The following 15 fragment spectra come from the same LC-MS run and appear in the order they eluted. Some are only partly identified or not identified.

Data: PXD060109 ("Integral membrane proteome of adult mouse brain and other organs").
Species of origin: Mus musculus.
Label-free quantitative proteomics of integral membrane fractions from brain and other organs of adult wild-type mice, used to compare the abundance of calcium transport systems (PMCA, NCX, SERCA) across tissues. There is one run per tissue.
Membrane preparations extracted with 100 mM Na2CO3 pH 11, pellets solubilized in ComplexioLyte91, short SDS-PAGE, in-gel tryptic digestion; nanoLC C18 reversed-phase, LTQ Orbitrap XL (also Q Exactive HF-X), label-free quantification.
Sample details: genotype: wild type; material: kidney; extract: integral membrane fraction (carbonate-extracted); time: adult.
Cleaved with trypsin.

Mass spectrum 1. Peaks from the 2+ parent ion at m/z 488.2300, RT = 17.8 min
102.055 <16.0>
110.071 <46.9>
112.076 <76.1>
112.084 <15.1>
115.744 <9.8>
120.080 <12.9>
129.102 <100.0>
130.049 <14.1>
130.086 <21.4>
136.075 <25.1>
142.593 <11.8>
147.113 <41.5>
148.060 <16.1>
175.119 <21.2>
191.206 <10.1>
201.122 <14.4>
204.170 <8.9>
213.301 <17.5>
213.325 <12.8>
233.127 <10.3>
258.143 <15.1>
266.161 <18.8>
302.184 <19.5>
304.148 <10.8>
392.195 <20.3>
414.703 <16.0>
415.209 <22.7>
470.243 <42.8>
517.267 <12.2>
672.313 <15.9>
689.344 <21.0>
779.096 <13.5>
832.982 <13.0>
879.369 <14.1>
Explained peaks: nothing assigned
Assignment: unknown

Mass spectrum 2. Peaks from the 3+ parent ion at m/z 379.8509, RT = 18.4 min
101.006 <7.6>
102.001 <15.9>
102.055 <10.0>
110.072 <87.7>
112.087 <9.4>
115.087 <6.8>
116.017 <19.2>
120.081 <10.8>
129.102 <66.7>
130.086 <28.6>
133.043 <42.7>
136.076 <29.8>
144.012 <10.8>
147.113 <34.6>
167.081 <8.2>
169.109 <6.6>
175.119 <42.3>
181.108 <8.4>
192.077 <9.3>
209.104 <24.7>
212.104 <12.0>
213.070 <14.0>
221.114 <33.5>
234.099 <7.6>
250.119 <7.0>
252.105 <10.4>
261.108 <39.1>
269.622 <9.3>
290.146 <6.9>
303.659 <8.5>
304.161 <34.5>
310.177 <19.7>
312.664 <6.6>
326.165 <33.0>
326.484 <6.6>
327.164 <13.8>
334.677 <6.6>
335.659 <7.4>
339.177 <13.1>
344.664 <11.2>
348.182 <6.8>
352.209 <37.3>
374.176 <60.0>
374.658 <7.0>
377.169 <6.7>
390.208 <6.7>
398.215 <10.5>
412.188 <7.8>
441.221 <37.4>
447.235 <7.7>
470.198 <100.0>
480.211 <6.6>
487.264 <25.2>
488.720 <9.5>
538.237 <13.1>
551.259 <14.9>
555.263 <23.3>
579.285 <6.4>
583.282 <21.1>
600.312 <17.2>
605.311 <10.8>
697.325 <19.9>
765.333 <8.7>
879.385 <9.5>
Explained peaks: nothing assigned
Assignment: unknown

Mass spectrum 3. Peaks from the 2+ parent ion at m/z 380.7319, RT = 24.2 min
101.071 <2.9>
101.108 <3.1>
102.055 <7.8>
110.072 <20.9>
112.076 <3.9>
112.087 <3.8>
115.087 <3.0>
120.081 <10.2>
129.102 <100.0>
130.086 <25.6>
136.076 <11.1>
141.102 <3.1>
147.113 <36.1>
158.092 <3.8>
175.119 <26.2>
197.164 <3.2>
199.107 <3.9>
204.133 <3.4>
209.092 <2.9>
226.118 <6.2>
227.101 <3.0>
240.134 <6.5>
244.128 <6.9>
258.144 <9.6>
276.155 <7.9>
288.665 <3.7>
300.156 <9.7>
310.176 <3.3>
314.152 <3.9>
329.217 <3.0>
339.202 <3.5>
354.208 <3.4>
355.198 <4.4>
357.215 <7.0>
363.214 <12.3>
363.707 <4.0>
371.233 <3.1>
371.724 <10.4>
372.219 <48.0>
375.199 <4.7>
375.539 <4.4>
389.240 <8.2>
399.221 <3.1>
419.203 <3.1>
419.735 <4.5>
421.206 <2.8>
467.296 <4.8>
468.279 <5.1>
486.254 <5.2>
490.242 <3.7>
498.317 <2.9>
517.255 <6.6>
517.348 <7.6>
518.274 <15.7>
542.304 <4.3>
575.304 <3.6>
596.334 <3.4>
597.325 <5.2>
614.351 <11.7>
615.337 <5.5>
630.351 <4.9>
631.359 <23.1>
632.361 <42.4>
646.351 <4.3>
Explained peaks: nothing assigned
Assignment: unidentified

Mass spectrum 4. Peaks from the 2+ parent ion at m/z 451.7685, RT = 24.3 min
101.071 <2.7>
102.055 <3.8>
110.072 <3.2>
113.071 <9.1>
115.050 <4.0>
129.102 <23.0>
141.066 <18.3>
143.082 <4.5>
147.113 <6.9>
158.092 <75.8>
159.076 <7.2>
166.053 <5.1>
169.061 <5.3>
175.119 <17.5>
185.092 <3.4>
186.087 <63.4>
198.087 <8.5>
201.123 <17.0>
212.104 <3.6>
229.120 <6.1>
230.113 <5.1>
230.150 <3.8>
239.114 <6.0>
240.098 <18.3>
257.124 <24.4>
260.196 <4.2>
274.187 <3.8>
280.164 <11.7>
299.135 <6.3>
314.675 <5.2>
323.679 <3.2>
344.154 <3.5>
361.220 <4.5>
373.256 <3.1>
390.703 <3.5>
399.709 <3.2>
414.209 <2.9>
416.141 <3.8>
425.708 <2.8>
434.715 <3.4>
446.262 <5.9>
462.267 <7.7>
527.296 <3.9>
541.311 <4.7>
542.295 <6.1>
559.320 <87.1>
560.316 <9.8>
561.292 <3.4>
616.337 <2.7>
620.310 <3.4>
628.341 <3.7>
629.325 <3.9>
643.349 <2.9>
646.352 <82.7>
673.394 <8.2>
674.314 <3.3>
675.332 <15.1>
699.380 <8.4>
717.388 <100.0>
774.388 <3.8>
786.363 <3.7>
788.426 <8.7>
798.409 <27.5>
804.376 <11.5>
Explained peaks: nothing assigned
Assignment: none found

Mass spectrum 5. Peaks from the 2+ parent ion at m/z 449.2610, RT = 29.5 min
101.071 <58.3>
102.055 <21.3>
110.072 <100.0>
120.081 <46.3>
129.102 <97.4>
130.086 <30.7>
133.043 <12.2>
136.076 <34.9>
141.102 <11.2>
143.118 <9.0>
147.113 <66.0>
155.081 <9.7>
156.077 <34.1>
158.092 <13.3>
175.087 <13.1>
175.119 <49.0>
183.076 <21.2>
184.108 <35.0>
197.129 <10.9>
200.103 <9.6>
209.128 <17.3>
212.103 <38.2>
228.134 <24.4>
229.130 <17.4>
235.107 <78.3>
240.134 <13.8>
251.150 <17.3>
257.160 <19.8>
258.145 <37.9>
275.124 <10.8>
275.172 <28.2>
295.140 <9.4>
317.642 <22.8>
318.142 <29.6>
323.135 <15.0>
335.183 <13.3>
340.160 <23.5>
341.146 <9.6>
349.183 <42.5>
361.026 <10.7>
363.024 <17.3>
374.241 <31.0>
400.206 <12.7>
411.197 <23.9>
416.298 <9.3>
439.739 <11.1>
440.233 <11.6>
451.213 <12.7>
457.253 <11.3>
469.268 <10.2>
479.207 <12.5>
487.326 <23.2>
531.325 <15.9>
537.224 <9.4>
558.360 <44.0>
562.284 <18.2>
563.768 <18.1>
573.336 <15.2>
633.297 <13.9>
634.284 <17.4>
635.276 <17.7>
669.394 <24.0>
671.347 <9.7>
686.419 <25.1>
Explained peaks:
m/z 175.119: y1 +R
m/z 487.326: y3 +RR
m/z 558.360: y4 +A
m/z 686.419: y6 +AG
m/z 155.081: b2 +GP
m/z 212.103: b3 +G
m/z 340.160: b5 +AG
m/z 411.197: b6 +A
m/z 158.092: y1-NH3
m/z 669.394: y6-NH3
m/z 184.108: a3
Assignment: GPGAGARRR
Estimated probability: 30%

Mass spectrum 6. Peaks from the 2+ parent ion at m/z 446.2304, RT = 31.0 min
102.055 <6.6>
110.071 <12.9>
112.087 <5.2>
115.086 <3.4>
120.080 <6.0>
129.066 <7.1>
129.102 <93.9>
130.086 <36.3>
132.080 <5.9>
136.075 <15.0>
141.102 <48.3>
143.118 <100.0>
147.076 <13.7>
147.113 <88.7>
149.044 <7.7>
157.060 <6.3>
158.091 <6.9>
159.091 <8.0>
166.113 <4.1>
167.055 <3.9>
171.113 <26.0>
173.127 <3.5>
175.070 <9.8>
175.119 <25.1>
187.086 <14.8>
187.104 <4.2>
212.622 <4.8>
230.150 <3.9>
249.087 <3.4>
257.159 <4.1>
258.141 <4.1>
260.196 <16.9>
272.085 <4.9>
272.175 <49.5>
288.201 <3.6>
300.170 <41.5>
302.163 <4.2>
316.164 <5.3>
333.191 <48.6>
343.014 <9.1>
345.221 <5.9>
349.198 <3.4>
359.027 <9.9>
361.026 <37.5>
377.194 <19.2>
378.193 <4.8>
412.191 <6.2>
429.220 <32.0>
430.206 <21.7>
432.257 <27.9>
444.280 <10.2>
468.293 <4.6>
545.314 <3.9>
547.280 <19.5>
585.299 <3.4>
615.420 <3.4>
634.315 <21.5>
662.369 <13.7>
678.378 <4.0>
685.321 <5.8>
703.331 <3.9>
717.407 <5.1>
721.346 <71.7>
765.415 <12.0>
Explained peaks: nothing assigned
Assignment: no reliable match

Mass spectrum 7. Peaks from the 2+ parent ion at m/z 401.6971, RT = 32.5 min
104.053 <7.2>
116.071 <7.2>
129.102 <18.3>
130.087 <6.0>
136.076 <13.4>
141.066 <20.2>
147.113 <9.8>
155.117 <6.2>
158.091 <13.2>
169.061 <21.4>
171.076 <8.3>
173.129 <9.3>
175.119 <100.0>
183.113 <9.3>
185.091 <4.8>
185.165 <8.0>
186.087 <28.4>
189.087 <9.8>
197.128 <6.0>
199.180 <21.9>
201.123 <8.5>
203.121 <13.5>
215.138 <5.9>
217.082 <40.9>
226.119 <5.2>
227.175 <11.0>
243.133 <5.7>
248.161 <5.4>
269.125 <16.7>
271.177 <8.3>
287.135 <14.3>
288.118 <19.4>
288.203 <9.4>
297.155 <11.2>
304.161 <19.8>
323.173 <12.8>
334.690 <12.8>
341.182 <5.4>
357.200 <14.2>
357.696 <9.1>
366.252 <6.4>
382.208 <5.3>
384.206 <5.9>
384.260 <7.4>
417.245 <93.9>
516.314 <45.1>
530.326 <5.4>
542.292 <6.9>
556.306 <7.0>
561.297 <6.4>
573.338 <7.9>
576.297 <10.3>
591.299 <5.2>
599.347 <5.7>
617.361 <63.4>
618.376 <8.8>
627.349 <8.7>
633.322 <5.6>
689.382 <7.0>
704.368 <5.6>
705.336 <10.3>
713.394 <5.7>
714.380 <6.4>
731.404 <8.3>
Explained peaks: nothing assigned
Assignment: unidentified

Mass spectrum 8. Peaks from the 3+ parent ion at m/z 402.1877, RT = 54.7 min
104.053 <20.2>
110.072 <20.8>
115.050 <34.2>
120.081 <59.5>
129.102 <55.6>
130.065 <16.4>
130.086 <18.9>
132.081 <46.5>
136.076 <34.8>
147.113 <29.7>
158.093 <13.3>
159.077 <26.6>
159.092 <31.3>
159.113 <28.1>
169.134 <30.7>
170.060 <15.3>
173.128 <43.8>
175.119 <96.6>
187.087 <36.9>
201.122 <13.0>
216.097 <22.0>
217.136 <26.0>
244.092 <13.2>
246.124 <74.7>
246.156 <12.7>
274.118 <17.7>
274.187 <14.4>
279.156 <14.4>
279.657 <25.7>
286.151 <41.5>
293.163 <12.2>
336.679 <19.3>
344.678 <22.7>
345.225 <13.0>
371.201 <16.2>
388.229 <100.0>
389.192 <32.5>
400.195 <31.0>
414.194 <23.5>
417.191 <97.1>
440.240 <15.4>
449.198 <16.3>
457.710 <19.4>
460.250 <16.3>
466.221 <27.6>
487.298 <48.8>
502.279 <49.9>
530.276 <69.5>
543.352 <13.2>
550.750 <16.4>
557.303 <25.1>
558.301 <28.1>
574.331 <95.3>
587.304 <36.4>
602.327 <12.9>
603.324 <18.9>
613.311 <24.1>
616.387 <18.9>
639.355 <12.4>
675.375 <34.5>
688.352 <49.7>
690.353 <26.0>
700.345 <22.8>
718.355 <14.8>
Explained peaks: nothing assigned
Assignment: none found
Several fragments fit a peptide of similar m/z: REMLTSVNVR (3+, m/z 402.22): y1 175.119, y2 274.187, b2 286.151, y3 388.229, b3 417.191, y4 487.298, b4 530.276, y5 574.331, y6 675.375, b6 718.355

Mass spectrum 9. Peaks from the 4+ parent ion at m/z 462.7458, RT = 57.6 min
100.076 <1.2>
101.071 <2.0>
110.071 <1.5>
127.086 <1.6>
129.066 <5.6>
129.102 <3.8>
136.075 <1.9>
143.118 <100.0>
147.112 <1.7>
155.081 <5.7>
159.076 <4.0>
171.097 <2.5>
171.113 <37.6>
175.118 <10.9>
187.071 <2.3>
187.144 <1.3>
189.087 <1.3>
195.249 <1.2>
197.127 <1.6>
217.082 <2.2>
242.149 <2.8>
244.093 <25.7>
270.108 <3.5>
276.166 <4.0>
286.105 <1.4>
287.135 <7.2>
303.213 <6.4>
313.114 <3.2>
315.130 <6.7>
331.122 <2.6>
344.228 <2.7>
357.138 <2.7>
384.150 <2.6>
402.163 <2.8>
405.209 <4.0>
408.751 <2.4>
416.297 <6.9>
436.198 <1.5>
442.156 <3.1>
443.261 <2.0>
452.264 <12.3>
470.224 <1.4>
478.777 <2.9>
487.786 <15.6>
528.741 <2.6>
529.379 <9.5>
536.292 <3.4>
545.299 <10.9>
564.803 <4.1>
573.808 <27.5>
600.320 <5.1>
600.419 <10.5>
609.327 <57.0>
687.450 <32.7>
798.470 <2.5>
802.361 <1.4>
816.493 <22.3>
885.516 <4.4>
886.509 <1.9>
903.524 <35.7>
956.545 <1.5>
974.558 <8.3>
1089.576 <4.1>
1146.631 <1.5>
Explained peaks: nothing assigned
Assignment: none found

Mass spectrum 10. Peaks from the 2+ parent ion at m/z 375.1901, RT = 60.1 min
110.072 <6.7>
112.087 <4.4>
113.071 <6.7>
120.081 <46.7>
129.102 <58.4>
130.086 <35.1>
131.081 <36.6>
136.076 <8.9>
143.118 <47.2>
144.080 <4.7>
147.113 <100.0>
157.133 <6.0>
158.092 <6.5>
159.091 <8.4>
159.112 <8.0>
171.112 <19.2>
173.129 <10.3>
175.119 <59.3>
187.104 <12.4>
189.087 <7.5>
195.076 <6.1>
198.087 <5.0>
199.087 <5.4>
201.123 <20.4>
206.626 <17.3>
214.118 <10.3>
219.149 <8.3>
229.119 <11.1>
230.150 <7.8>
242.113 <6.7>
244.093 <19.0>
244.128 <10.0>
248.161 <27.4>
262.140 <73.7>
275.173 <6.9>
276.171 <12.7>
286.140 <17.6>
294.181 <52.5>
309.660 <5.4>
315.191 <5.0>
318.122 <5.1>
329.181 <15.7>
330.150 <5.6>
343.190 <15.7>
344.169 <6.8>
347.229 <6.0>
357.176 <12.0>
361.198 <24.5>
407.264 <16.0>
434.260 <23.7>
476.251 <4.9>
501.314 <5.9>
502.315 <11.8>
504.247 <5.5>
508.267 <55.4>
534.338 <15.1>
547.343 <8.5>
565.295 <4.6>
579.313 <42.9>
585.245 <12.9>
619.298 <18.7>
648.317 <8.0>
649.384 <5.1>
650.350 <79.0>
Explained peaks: nothing assigned
Assignment: unknown

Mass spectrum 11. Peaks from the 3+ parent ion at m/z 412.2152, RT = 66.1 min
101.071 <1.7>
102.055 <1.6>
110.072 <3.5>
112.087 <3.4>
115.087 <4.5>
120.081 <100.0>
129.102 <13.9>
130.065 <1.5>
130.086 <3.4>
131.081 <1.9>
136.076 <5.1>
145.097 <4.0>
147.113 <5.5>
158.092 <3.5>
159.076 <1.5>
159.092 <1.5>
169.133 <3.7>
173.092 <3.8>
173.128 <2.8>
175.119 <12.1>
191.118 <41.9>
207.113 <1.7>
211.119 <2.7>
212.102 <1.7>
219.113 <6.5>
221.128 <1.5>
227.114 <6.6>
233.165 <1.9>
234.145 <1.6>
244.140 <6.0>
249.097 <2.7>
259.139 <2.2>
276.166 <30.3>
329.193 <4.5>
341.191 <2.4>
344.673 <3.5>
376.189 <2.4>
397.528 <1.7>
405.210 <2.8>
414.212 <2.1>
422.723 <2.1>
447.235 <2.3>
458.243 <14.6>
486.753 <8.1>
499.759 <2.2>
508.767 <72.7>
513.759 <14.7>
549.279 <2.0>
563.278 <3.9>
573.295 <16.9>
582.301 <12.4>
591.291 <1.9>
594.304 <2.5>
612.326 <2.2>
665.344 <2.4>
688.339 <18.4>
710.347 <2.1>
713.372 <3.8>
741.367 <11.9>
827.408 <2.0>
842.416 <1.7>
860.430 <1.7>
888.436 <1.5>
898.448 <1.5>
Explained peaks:
m/z 175.119: y1 +R
m/z 329.193: y3 +GP
m/z 860.430: y8
m/z 508.767: y9++ +R
m/z 582.301: y10++ +F
m/z 219.113: b2 +AF
m/z 158.092: y1-NH3
m/z 842.416: y8-H2O
m/z 499.759: y9-H2O++
m/z 573.295: y10-H2O++
m/z 888.436: b8-H2O
m/z 191.118: a2
m/z 102.055: Imm-E
m/z 112.087: Imm-R-NH3
m/z 120.081: Imm-F
m/z 136.076: Imm-Y
Assignment: AFRYPEAAGPR
Estimated probability: 40%

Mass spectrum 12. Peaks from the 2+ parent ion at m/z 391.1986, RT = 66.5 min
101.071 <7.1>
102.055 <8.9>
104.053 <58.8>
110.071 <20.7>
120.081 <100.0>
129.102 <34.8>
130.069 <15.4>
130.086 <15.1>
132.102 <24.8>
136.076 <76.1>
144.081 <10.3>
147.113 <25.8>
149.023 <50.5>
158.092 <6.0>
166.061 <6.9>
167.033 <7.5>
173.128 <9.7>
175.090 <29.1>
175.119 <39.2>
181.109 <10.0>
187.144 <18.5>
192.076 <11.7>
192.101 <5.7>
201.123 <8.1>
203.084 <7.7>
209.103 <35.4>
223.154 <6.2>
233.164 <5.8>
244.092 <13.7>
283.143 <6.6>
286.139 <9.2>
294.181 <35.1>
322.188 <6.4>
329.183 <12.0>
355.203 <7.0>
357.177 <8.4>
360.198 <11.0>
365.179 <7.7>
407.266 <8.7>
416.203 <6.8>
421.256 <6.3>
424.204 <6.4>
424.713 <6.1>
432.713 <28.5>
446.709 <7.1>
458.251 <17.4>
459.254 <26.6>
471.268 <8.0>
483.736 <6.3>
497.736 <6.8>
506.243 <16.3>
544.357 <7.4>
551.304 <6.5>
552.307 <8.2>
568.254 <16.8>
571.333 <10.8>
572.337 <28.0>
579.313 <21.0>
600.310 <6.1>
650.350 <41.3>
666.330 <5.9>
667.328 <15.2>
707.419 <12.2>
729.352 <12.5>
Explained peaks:
m/z 147.113: y1 +K
m/z 294.181: y2 +F
m/z 407.266: y3 +I
m/z 579.313: y5 +GD
m/z 650.350: y6 +A
m/z 203.084: b2 +MA
m/z 129.102: y1-H2O
m/z 130.086: y1-NH3
m/z 175.090: a2
m/z 244.092: internal AGD
m/z 286.139: internal GDI
m/z 357.177: internal AGDI
m/z 104.053: Imm-M
m/z 120.081: Imm-F
Assignment: MAGDIFK
Estimated probability: 85%

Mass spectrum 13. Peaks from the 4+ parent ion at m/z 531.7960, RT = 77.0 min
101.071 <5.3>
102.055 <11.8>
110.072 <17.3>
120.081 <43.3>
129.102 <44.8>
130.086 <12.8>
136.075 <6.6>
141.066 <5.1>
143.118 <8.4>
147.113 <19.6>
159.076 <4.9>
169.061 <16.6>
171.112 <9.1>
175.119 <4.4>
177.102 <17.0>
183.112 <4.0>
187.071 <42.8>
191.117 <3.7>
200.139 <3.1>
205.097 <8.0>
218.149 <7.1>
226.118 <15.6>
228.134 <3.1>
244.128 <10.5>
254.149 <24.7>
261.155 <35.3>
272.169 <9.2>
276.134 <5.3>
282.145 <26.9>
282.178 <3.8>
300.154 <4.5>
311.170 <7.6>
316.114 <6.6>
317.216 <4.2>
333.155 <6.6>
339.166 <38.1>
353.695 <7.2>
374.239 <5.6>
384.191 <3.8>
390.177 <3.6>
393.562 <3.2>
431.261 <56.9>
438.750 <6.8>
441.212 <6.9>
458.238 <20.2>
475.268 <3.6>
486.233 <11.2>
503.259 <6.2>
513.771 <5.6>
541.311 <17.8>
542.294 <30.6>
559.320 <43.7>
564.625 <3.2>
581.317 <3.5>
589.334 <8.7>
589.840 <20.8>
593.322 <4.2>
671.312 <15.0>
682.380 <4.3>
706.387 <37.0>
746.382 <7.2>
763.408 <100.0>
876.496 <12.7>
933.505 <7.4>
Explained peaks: nothing assigned
Assignment: unknown
Several fragments fit a peptide of similar m/z: EGLGFQGLNK (2+, m/z 531.78): y1 147.113, b2 187.071, y2 261.155, b3 300.154, y3 374.239, y4 431.261, y5 559.320, y6 706.387, y7 763.408, y8 876.496

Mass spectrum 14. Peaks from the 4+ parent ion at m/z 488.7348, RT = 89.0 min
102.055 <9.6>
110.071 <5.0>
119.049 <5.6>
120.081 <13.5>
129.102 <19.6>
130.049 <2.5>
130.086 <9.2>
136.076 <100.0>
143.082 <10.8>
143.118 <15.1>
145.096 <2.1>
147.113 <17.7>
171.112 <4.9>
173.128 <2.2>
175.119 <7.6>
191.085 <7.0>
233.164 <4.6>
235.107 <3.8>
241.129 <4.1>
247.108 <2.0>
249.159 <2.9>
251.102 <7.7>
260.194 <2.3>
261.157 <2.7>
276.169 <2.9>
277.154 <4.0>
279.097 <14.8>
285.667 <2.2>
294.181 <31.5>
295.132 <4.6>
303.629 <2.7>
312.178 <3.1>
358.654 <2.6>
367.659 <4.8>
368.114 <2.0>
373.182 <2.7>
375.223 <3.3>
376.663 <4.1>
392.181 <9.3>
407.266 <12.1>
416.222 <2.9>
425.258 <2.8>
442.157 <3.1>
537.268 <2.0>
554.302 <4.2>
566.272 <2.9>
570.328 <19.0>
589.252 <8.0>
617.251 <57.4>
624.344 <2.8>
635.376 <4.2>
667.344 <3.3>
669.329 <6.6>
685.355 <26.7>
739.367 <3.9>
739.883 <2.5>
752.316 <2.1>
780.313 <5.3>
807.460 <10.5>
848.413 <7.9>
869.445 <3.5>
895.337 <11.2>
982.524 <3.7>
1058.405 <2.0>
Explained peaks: nothing assigned
Assignment: none found

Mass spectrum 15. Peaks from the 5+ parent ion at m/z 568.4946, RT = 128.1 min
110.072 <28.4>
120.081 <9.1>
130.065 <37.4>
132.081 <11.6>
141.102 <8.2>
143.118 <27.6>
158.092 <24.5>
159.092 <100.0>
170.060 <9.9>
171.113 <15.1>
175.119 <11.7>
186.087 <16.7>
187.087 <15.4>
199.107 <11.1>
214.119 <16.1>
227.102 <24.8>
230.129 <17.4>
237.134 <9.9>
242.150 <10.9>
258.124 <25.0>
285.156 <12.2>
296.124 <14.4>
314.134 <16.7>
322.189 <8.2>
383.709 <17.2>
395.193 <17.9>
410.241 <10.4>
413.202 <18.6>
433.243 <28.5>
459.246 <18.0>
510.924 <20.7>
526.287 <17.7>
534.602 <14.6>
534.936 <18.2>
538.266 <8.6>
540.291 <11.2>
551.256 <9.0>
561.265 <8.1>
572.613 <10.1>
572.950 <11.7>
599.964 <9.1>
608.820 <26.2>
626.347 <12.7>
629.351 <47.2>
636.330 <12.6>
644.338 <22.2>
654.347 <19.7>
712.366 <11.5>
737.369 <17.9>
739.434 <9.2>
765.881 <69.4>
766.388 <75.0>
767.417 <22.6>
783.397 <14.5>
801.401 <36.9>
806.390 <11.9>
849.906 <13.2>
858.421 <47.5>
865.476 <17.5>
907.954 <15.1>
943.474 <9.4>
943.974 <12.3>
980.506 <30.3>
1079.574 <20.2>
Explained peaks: nothing assigned
Assignment: none found